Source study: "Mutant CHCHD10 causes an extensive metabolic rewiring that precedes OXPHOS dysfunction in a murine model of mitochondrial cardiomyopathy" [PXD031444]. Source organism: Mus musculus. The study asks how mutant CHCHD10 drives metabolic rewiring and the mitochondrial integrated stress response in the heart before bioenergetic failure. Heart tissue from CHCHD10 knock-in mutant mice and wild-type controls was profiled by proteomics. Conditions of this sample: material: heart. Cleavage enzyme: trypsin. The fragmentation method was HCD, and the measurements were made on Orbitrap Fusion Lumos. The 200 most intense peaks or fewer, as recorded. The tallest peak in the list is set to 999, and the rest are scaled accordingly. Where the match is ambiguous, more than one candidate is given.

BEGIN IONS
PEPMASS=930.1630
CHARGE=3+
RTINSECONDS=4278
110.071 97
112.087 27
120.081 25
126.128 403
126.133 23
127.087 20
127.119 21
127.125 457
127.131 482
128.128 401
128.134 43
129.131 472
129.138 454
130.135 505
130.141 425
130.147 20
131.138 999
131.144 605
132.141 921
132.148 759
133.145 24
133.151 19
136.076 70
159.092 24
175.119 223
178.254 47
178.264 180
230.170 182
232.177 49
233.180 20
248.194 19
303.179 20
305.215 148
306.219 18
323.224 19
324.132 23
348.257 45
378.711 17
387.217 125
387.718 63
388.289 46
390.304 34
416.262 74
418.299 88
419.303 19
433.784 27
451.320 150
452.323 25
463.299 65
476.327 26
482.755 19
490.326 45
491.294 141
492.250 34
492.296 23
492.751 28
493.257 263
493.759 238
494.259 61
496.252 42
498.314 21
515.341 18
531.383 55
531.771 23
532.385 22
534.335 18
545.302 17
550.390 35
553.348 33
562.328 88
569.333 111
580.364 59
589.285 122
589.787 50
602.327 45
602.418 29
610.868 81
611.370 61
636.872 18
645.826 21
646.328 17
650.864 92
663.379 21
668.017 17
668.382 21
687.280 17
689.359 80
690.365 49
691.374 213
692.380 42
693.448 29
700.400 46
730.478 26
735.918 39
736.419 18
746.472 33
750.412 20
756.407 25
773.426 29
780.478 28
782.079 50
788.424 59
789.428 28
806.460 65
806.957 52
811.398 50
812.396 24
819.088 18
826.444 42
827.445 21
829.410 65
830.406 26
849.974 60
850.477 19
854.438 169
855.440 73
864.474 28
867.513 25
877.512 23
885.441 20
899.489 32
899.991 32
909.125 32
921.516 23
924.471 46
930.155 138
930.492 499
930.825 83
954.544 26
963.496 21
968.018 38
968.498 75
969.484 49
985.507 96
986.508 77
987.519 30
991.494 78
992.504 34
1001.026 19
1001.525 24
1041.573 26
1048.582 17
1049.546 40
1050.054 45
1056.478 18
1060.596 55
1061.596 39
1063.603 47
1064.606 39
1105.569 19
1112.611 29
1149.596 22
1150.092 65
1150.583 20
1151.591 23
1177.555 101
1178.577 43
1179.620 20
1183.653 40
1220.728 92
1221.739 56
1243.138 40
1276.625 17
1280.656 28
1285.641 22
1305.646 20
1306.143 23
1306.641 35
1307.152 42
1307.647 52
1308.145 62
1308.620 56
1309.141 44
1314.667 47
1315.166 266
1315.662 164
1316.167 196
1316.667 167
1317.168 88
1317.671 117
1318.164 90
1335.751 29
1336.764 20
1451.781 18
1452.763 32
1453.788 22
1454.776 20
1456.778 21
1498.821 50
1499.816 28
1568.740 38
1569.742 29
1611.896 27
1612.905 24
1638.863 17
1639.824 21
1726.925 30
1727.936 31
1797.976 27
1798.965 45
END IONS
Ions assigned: 175.119 is y1 +R, 303.179 is y2 +Q, 416.262 is y3 +L, 545.302 is y4 +E, 602.327 is y5 +G, 689.359 is y6 +S, 788.424 is y7 +V, 1220.728 is y8 +K[TMTpro], 610.868 is y8 2+, 1335.751 is y9 +D, 668.382 is y9 2+, 1498.821 is y10 +Y, 1611.896 is y11 +I, 806.460 is y11 2+, 1726.925 is y12 +D, 1797.976 is y13 +A, 899.489 is y13 2+, 968.018 is y14 2+ +H, 1049.546 is y15 2+ +Y, 1149.596 is y17 2+ +AE, 491.294 is b1 +[TMTpro]-W, 562.328 is b2 +A, 691.374 is b3 +E, 854.438 is b4 +Y, 991.494 is b5 +H, 496.252 is b5 2+, 531.771 is b6 2+ +A, 1177.555 is b7 +D, 589.285 is b7 2+, 645.826 is b8 2+ +I, 1568.740 is b10 +YD, 1001.026 is b11 2+ +K[TMTpro], 463.299 is a1, 534.335 is a2, 663.379 is a3, 826.444 is a4, 963.496 is a5, 930.155 is precursor 3+, 324.132 is HAD internal, 110.071 is imm(H), 112.087 is imm(R-NH3), 136.076 is imm(Y), 159.092 is imm(W), 305.215 is cleaved tag, 126.128 is reporter, 126.133 is reporter, 127.119 is reporter, 127.125 is reporter, 127.131 is reporter, 128.128 is reporter, 128.134 is reporter, 129.131 is reporter, 129.138 is reporter, 130.135 is reporter, 130.141 is reporter, 130.147 is reporter, 131.138 is reporter, 131.144 is reporter, 132.141 is reporter, 132.148 is reporter, 133.145 is reporter, 133.151 is reporter, 306.219 is cleaved tag isotope, 492.296 is b1 isotope, 589.787 is b7 2+ isotope, 611.370 is y8 2+ isotope, 646.328 is b8 2+ isotope, 690.365 is y6 isotope, 692.380 is b3 isotope, 789.428 is y7 isotope, 806.957 is y11 2+ isotope, 827.445 is a4 isotope, 855.440 is b4 isotope, 899.991 is y13 2+ isotope, 992.504 is b5 isotope, 1001.525 is b11 2+ isotope, 1050.054 is y15 2+ isotope, 1221.739 is y8 isotope, 1336.764 is y9 isotope, 1499.816 is y10 isotope, 1569.742 is b10 isotope, 1612.905 is y11 isotope, 1727.936 is y12 isotope, 1798.965 is y13 isotope
Top hit: [TMTpro]-WAEYHADIYDK[TMTpro]VSGELQR
Estimated confidence: 90%
Mods: a TMTpro tag on the N-terminus and a TMTpro tag on K11; Chemical formula: C114[13C]14H192N28[15N]4O37; Precursor error: +7.0 ppm; Matched intensity: 62%; Bonds covered: 17 of 17; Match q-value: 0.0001; Protein's organism: Mus musculus; Order not shown by the fragments: none